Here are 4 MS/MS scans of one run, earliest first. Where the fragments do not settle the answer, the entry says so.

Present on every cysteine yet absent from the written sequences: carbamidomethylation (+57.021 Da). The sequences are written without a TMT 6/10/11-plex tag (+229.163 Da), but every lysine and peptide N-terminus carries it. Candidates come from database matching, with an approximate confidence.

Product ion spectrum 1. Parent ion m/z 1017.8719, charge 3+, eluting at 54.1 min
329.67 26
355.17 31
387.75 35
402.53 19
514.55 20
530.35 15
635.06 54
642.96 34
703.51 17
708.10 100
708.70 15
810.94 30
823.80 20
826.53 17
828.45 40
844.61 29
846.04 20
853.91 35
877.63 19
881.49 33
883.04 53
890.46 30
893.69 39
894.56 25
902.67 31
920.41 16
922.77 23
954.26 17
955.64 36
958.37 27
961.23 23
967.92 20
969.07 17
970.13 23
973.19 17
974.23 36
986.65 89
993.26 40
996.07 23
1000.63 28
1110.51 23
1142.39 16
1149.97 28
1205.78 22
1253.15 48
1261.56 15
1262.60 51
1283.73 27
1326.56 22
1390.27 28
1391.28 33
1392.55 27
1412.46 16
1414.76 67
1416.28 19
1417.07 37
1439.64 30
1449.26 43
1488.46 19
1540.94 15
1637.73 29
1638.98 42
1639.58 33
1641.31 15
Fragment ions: 530.35 (y4+); 514.55 (y8++); 1283.73 (y10+ +QQ); 1540.94 (y12+ +EQ); 1637.73 (y13+ +P); 329.67 (b2++ +KA); 387.75 (b3++ +D); 902.67 (b4+ +E); 1414.76 (b8+); 708.10 (b8++); 1261.56 (b17++); 1439.64 (b20++ +QQV); 881.49 (y7-H2O+)
First choice: KADEQQQQPEQQQQQQLQQVR
Probability: 75%
Measured neutral mass: 3050.594 Da

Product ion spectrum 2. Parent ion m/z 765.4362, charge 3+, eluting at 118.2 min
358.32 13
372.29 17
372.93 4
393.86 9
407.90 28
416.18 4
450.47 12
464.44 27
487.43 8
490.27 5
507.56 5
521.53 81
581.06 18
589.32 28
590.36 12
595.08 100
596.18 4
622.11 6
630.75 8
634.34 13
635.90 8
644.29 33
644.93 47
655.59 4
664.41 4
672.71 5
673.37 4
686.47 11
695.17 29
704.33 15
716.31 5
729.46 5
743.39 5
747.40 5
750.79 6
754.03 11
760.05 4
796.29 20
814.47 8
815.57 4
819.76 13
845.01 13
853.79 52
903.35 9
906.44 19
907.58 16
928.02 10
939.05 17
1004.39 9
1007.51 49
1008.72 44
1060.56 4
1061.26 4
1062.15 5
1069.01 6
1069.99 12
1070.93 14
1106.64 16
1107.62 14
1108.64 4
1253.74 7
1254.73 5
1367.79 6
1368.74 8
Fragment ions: 490.27 (y4+); 589.32 (y5+ +V); 704.33 (y6+ +D); 906.44 (y8+ +SD); 1007.51 (y9+ +T); 1106.64 (y10+ +V); 1253.74 (y11+ +F); 1367.79 (y12+ +N); 743.39 (b3+ +KGV); 372.29 (b3++); 814.47 (b4+ +A); 407.90 (b4++); 464.44 (b5++ +I); 521.53 (b6++ +N); 595.08 (b7++ +F); 695.17 (b9++ +VT); 796.29 (b11++ +SD); 853.79 (b12++ +D); 903.35 (b13++ +V); 1004.39 (b15++ +AM); 1060.56 (b16++ +L); 729.46 (b10-H2O++); 644.29 (b8++ or b2+); 590.36 (y5+ M+1); 815.57 (b4+ M+1); 1107.62 (y10+ M+1); 1254.73 (y11+ M+1)
First choice: KGVAINFVTSDDVAMLR
Probability: 99%
Chemical formula: C96[13C]8H174N24[15N]2O29S; Theoretical neutral mass: 2293.2870 Da; Share of listed intensity explained: 61%; Species: Paratrimastix pyriformis; Measured neutral mass: 2293.287 Da; Residues whose order the peaks leave open: K1-V3, S10-D11, A14-M15

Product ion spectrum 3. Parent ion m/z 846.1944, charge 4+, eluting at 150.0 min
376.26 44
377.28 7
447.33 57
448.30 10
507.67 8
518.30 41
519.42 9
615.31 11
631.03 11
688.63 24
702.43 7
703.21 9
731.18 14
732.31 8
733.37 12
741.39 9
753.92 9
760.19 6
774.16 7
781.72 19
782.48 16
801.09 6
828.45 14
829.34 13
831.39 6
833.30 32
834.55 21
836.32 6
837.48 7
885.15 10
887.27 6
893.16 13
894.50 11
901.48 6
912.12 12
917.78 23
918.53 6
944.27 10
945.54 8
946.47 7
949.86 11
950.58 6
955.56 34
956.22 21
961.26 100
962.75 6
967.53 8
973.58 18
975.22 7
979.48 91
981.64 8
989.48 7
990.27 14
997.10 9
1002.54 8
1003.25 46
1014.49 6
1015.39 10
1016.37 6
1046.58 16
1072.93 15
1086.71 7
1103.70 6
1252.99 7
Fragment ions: 376.26 (y1+ +K); 447.33 (y2+ +A); 518.30 (y3+ +A); 688.63 (y5+ +GL); 703.21 (y12++); 901.48 (y16++); 615.31 (b5+); 702.43 (b6+ +S); 1003.25 (b9+ +M[+15.9949]PG); 961.26 (b17++); 989.48 (b18++ +G); 831.39 (b7-H2O+); 918.53 (a8+); 741.39 (y6-H2O+ or b13++); 377.28 (y1+ M+1); 448.30 (y2+ M+1); 519.42 (y3+ M+1)
First choice: SGAAVSM[+15.9949]PGMMDTVLNLGLNDTTTAGLAAK
Probability: 30%
Close rivals: SGAAVSMPGMM[+15.9949]DTVLNLGLNDTTTAGLAAK (30%); SGAAVSMPGM[+15.9949]MDTVLNLGLNDTTTAGLAAK (30%)
Species: Paratrimastix pyriformis; Measured neutral mass: 3380.748 Da

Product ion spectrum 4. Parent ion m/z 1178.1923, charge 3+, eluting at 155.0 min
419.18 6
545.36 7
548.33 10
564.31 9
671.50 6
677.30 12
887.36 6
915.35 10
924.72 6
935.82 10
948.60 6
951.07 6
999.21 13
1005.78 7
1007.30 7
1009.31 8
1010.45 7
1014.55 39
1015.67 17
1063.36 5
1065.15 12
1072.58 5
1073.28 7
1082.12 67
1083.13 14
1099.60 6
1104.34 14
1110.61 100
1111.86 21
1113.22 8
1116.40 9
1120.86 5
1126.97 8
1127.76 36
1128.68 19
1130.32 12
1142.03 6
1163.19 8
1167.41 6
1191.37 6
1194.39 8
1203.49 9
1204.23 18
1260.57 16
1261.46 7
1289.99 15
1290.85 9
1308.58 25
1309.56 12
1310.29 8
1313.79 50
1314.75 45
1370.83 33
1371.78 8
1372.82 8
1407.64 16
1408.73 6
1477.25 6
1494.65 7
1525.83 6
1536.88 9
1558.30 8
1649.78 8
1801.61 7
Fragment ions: 419.18 (y3+ +DER); 548.33 (y4+ +E); 677.30 (y5+ +E); 1308.58 (y10+); 1407.64 (y11+ +V); 1536.88 (y12+ +E); 1649.78 (y13+ +L); 1082.12 (y18++); 1110.61 (y19++ +G); 1203.49 (y21++ +GE); 1494.65 (y26++); 545.36 (b3+ +AED); 915.35 (b6+ +PSW); 1014.55 (b7+ +V); 1127.76 (b8+ +L); 564.31 (b8++); 1313.79 (b10+ +GE); 1370.83 (b11+ +G); 999.21 (b17++); 1113.22 (b19++ +EV); 1073.28 (y18-H2O++); 1104.34 (b19-H2O++); 1099.60 (a8+); 1015.67 (b7+ M+1); 1128.68 (b8+ M+1); 1309.56 (y10+ M+1); 1314.75 (b10+ M+1); 1371.78 (b11+ M+1); 1408.73 (y11+ M+1)
First choice: AEDPSWVLGEGPGPFDLEVDEEEEEEDER
Probability: 99%
Chemical formula: C149[13C]4H223N34[15N]O61; Theoretical neutral mass: 3531.5528 Da; Share of listed intensity explained: 67%; Species: Paratrimastix pyriformis; Measured neutral mass: 3531.555 Da; Residues whose order the peaks leave open: A1-D3, P4-W6, G9-E10, P12-D16, D20-E24, D27-R29

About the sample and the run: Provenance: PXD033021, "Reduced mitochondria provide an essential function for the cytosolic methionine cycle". Sample source (organism): Paratrimastix pyriformis. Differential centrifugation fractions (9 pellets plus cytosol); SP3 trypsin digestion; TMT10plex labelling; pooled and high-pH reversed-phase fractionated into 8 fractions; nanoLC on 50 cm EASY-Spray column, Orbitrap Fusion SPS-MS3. The sample: material: cells; tmt channels: differential centrifugation subcellular fractions (LOPIT). Protein digestion was performed with trypsin. Instrument: Orbitrap Fusion (fragmentation by CID). Fragments were measured at unit resolution, so match them within 0.5 m/z.